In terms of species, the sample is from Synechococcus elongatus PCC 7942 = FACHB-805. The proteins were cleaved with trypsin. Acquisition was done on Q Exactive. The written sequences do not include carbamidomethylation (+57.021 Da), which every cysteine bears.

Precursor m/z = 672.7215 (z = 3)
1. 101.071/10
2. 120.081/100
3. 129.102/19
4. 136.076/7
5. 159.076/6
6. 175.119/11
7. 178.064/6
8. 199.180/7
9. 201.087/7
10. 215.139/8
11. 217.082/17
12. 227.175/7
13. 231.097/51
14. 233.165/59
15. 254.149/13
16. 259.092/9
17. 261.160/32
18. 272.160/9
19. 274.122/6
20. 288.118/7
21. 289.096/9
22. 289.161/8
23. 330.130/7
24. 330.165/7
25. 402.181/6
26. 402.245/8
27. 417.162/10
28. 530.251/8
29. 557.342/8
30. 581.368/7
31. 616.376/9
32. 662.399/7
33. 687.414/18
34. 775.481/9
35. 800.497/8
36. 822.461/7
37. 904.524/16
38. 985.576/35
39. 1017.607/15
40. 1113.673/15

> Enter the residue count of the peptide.
19 residues long.

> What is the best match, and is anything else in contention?
1. FLLSAEELKGQIATLLGGR: very high

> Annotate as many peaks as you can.
imm Q = 101.071; imm F = 120.081; SA internal = 159.076; y(1) = 175.119; LL-CO internal = 199.180; AE internal = 201.087; TL internal = 215.139; LL internal = 227.175; EE-CO internal = 231.097; a(2) = 233.165; LSA-H2O internal = 254.149; EE internal = 259.092; b(2) = 261.160; LSA internal = 272.160; SAE internal = 288.118; y(3) = 289.161; AEE internal = 330.130; y(4) = 402.245; SAEE internal = 417.162; y(11)++ = 557.342; y(6) = 616.376; y(7) = 687.414; y(8) = 800.497; y(10) = 985.576; y(11) = 1113.673

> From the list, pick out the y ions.
y1, y3, y4, y6, y7, y8, y10 and y11.

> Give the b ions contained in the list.
b2.

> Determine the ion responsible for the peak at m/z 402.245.
The ion y(4) gives the peak at m/z 402.245; it corresponds to the last 4 residues (LGGR), charge 1+.